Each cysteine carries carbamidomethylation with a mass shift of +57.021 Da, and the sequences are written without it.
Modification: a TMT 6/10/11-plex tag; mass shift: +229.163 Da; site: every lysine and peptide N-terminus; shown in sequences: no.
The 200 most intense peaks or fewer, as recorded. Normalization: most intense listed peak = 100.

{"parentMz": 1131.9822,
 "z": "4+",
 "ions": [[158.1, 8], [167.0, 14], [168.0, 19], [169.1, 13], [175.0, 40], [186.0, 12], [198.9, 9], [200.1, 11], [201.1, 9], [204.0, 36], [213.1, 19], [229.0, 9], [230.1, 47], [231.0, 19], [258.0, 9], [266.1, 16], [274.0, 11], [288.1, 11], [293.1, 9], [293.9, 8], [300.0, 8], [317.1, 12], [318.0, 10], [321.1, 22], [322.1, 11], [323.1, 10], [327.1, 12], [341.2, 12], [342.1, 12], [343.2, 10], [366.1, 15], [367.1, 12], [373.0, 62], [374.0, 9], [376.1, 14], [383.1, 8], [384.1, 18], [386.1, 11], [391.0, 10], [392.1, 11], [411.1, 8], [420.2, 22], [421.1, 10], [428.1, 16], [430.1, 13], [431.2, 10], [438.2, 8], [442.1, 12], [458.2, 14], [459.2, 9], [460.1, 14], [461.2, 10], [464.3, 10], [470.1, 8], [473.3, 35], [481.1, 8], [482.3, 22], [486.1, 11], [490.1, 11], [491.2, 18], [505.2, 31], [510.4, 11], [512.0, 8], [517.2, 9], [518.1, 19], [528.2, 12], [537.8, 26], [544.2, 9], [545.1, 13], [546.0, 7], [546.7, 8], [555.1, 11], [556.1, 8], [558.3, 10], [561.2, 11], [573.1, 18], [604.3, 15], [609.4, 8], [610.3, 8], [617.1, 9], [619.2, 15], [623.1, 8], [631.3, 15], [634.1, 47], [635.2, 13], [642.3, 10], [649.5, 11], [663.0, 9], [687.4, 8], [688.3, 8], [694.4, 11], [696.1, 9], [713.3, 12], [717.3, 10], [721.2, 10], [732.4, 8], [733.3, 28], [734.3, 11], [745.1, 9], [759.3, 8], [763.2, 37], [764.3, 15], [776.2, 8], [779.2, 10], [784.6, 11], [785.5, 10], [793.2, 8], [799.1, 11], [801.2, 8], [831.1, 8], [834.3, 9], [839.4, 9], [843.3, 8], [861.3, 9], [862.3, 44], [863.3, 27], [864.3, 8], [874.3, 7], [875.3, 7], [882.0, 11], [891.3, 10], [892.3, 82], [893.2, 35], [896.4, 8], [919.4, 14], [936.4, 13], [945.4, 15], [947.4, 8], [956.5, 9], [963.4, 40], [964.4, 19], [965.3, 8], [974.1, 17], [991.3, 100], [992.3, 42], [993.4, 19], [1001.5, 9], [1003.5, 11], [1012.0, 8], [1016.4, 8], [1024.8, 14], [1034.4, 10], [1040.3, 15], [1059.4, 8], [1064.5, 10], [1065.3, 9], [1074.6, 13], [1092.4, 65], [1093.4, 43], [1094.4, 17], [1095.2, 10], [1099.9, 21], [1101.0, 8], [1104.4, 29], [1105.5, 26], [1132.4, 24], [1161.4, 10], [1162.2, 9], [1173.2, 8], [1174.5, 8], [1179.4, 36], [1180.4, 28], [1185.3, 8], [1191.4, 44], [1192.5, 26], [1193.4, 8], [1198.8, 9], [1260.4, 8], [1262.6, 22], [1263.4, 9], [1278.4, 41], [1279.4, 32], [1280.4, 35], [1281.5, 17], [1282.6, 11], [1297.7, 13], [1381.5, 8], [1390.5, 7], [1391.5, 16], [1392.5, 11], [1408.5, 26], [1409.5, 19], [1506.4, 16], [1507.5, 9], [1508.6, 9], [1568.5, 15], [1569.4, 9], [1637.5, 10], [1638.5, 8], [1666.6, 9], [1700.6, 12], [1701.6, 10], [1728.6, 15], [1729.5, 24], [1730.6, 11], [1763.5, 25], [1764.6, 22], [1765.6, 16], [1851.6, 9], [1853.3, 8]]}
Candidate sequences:
* LSSSEETESTQCCPGSPVAQTES[+79.9663]PCDLSSIVEEENTDR (confidence 65%)
* LSSSEETESTQCCPGS[+79.9663]PVAQTESPCDLSSIVEEENTDR (confidence 30%)
* LSSSEETESTQCCPGSPVAQT[+79.9663]ESPCDLSSIVEEENTDR (confidence 5%)
Protein: A-kinase anchor protein 13 (AKAP13, Q12802)
Residues: 330-367
Taxon: Homo sapiens
Matched peaks for the first candidate: 991.3 = y8, 892.3 = y7, 1092.4 = b8, 634.1 = y5, 862.3 = b6, 1191.4 = y10, 1093.4 = b8 13C, 992.3 = y8 13C, 1278.4 = y11 or y22²⁺, 963.4 = b7, 175.0 = y1, 763.2 = y6, 1179.4 = b9, 1280.4 = b10, 893.2 = y7 13C, 505.2 = y4, 1104.4 = y9, 733.3 = b5, 863.3 = b6 13C, 1105.5 = y9 13C, 1408.5 = b11, 1192.5 = y10 13C, 964.4 = b7 13C, 1409.5 = b11 13C, 1281.5 = b10 13C, 1391.5 = y12, 764.3 = y6 13C, 1568.5 = b12, 604.3 = b4, 945.4 = b7-H2O, 1728.6 = b13, 430.1 = b2, 635.2 = y5 13C, 1700.6 = a13, 1392.5 = y12 13C, 734.3 = b5 13C, 391.0 = y3, 1161.4 = b9-H2O, 617.1 = y5-NH3, 517.2 = b3, 1569.4 = b12 13C, 1666.6 = y14, 1162.2 = b9-H2O 13C, 1381.5 = b23²⁺ or b24-H3PO4²⁺, 1260.4 = y11-H2O, 874.3 = y7-H2O

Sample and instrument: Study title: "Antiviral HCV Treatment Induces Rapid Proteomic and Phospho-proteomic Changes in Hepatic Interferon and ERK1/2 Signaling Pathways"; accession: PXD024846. The sample derives from Homo sapiens. Recorded for this sample: material: liver biopsy; clinical group: chronic hepatitis C virus infection; treatment: before and after direct-acting antiviral therapy mixed in TMT plex. The data come from Orbitrap Fusion. Expect fragment mass errors of up to 0.5 m/z.